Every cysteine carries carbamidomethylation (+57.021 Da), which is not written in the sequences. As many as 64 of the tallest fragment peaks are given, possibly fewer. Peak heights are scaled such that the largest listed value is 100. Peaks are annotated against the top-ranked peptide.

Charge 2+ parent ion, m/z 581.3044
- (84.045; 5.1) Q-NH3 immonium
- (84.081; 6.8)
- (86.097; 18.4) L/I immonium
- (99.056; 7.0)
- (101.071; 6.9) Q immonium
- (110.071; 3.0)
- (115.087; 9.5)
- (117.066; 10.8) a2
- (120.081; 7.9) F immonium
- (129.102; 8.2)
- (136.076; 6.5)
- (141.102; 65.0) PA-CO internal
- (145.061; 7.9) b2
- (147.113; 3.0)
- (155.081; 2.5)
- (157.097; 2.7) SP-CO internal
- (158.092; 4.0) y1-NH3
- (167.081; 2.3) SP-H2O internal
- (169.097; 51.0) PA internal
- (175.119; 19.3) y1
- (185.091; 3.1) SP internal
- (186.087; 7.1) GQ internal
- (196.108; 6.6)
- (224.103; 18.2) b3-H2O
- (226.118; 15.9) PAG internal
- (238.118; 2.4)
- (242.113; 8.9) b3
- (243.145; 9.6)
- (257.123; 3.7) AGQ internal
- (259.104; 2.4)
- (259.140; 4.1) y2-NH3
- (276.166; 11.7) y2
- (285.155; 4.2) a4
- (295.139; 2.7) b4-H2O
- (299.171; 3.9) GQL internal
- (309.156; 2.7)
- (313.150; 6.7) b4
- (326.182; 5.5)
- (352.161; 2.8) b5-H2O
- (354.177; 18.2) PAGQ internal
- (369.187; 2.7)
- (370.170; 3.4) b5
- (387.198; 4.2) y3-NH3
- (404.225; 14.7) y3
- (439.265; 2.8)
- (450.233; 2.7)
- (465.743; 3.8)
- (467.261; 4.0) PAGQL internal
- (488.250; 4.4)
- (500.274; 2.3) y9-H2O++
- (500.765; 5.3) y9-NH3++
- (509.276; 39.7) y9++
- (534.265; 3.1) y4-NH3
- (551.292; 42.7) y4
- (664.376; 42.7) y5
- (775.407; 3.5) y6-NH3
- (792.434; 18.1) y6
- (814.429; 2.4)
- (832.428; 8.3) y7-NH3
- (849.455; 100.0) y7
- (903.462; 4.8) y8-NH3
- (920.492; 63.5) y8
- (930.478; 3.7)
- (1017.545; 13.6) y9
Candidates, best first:
1) GSPAGQLFQTR	confident
Formula: C50H80N16O16
Calculated monoisotopic mass: 1160.5938 Da
Mass error: +0.4 ppm
Matched intensity: 87%
Cleavages seen: 9 of 10
Measured neutral mass: 1160.594 Da

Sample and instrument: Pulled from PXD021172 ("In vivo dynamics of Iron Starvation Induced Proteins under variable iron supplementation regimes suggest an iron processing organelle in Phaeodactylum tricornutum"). Source organism: Phaeodactylum tricornutum. Conditions of this sample: material: cells. The protease here was trypsin. Recorded on Q Exactive Plus.